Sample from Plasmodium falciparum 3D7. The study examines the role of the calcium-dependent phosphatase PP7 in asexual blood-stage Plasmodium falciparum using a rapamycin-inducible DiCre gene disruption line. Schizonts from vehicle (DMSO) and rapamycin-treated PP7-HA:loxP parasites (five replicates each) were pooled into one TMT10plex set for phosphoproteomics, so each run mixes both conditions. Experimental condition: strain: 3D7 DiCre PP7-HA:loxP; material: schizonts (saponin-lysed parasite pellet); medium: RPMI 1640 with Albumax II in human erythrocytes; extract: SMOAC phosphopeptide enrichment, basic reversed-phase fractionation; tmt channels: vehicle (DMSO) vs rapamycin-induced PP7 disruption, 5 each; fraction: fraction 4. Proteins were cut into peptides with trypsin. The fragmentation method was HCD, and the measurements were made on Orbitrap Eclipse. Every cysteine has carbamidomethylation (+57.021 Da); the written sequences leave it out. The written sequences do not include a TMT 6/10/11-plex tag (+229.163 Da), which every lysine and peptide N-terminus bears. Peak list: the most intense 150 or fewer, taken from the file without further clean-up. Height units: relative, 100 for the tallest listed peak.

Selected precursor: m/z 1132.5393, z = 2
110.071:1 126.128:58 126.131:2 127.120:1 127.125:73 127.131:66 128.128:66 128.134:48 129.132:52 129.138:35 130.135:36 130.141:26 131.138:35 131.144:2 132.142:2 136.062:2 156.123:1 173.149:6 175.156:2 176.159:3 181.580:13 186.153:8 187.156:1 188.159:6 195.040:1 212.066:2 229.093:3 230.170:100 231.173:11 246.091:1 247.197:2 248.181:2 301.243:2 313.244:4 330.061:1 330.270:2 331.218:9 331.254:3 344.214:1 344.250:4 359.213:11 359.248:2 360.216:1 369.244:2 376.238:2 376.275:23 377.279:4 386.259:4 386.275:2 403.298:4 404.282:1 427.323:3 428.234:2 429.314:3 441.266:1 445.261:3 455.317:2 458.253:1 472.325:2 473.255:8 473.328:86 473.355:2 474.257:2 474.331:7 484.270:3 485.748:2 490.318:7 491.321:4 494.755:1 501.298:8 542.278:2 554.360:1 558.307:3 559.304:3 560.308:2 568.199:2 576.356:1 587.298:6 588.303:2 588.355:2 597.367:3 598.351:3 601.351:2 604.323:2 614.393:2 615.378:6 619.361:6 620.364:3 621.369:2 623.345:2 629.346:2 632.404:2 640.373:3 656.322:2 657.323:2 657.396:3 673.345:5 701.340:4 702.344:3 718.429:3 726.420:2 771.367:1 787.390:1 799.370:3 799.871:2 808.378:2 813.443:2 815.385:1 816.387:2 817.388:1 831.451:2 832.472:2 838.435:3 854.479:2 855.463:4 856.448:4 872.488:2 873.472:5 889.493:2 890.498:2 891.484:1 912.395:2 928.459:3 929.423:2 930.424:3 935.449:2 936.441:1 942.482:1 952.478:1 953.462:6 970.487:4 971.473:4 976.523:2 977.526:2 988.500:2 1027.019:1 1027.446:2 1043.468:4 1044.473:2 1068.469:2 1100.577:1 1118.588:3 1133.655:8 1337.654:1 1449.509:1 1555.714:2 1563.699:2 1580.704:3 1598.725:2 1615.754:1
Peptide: ENNNNNNMNSGNVENK (secure)
Modified residues: only the fixed ones | Formula: C83[13C]8H148N28[15N]2O35S | Precursor neutral mass: 2263.064 Da | Residues the ladder does not order: M8-N9
Fragment ions:
376.275 y1
490.318 y2
619.361 y3
718.429 y4
832.472 y5
889.493 y6
976.523 y7
359.213 b1
473.255 b2
587.298 b3
701.340 b4
815.385 b5
929.423 b6
1043.468 b7
359.248 y1-NH3
601.351 y3-H2O
912.395 b6-NH3
331.218 a1
445.261 a2
559.304 a3
673.345 a4
787.390 a5
230.170 tag ion
126.128 tag reporter
126.131 tag reporter
127.120 tag reporter
127.125 tag reporter
127.131 tag reporter
128.128 tag reporter
128.134 tag reporter
129.132 tag reporter
129.138 tag reporter
130.135 tag reporter
130.141 tag reporter
131.138 tag reporter
131.144 tag reporter
132.142 tag reporter M+1
231.173 tag ion M+1
360.216 b1 M+1
377.279 y1 M+1
474.257 b2 M+1
491.321 y2 M+1
560.308 a3 M+1
588.303 b3 M+1
620.364 y3 M+1
621.369 y3 M+2
702.344 b4 M+1
1044.473 b7 M+1